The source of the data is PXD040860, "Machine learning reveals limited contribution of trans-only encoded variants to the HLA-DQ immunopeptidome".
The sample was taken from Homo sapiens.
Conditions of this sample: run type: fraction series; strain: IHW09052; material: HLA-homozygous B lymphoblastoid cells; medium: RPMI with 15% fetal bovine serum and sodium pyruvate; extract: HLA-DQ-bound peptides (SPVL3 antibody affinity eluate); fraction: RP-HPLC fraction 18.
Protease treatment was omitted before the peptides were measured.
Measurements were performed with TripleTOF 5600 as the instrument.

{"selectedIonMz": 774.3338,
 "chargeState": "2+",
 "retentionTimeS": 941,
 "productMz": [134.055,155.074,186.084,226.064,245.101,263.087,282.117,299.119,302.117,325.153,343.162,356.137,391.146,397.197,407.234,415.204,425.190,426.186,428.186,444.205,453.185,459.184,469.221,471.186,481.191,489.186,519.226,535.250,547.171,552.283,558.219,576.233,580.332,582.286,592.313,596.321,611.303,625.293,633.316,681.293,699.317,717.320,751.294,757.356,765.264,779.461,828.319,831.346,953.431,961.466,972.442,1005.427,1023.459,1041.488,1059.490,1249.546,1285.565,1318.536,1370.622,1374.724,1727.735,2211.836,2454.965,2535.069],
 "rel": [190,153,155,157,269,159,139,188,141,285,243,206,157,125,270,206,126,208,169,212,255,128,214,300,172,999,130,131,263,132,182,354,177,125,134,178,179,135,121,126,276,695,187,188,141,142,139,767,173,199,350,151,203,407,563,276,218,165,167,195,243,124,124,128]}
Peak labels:
y2 +ED	263.087
y4 +PE	489.186
y5 +S	576.233
y8 +PSA	831.346
b5	444.205
b8 +GLC	717.320
b11 +PSA	972.442
b12 +S	1059.490
b14 +PE	1285.565
y4-H2O	471.186
y5-H2O	558.219
b5-H2O	426.186
b7-H2O	596.321
b8-H2O	699.317
b12-H2O	1041.488
internal GPTS	343.162
Candidate: TGPTSGLCPSASPEED
Confidence: 90%
Mods: none
Calculated mass: 1546.6457 Da
Bonds covered: 5 of 15
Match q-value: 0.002
Measured neutral mass: 1546.653 Da